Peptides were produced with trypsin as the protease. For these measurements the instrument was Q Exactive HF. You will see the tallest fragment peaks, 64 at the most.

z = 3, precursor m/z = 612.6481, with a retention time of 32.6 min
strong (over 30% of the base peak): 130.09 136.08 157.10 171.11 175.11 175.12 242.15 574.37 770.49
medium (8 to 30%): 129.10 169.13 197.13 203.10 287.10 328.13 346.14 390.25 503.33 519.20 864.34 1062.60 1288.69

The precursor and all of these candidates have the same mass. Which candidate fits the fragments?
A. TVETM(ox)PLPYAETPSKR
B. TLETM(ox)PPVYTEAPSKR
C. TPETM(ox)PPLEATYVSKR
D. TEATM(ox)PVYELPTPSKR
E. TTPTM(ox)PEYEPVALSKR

TTPTM(ox)PEYEPVALSKR, labeled E.

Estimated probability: 99%
Annotated peaks:
175.12	y1+
390.25	y3+
503.33	y4+
574.37	y5+
770.49	y7+
1062.60	y9+
1288.69	y11+
203.10	b2+
175.11	a2+
169.13	PV-CO internal
171.11	VA internal
197.13	PV internal
328.13	PTM(ox)-H2O internal
346.14	PTM(ox) internal
136.08	Imm-Y